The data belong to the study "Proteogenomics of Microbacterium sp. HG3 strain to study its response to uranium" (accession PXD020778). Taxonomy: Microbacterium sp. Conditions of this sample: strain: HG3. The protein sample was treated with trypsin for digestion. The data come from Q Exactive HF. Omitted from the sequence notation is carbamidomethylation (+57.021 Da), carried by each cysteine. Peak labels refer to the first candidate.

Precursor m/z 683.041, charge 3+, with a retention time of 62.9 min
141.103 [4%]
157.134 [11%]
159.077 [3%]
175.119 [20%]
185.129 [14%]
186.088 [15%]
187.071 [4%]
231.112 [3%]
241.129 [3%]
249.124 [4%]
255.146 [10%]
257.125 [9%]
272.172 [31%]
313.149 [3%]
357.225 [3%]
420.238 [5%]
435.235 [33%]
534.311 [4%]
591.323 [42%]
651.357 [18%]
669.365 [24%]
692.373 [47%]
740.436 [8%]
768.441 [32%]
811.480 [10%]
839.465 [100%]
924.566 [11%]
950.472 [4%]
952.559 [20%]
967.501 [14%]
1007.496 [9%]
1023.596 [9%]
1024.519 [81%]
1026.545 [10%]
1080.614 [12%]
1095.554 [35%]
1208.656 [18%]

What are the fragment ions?
175.119: y1 +R
272.172: y2 +P
435.235: y3 +Y
534.311: y4 +V
591.323: y5 +G
692.373: y6 +T
967.501: y8 +QF
1024.519: y9 +G
1095.554: y10 +A
357.225: b3 +TRV
669.365: b7
768.441: b8 +V
839.465: b9 +A
420.238: b9++
952.559: b10 +L
1023.596: b11 +A
1080.614: b12 +G
255.146: y2-NH3
950.472: y8-NH3
1007.496: y9-NH3
241.129: b2-NH3
651.357: b7-H2O
740.436: a8
811.480: a9
924.566: a10
157.134: int AL-CO
159.077: int TG
185.129: int AL
186.088: int GQ
231.112: int FT-H2O
249.124: int FT
257.125: int AGQ
313.149: int PAGS

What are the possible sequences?
TRVPAGSVALAGQFTGVYPR, 99%